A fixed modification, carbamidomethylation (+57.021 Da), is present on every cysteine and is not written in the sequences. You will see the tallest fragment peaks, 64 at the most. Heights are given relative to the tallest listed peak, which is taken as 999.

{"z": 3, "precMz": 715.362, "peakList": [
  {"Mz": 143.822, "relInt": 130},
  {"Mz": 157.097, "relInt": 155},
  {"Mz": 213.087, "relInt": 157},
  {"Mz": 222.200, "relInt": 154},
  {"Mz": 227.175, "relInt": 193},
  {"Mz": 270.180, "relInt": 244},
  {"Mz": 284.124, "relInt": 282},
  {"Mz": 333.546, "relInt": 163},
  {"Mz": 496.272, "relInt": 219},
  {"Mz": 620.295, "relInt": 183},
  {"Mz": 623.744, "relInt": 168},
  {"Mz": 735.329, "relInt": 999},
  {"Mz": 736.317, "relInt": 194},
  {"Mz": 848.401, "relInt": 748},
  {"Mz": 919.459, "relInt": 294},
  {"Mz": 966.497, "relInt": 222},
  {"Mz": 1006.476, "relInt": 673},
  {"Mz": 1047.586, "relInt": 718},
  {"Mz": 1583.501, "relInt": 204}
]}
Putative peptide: DPAIVLLDEATSALDTNTER (90%)
Modified residues: none
Molecular formula: C90H150N24O36
Matched intensity: 65%
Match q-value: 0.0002
Ion assignments:
b2: 213.087
int. LL: 227.175
b3: 284.124
b5: 496.272
y5: 620.295
y6: 735.329
y7: 848.401
y8: 919.459
b9: 966.497
y9: 1006.476

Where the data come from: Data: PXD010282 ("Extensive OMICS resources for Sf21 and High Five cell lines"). Species listed for the study: Spodoptera frugiperda and Trichoplusia ni. Recorded for this sample: strain: High Five; material: cells; extract: tryptic peptides, high pH reversed-phase prefractionated; method: MaxQuant Andromeda peak list, HCD FTMS. Proteins were cut into peptides with trypsin. Fragment m/z values are singly charged equivalents where a charge could be assigned, and as recorded otherwise.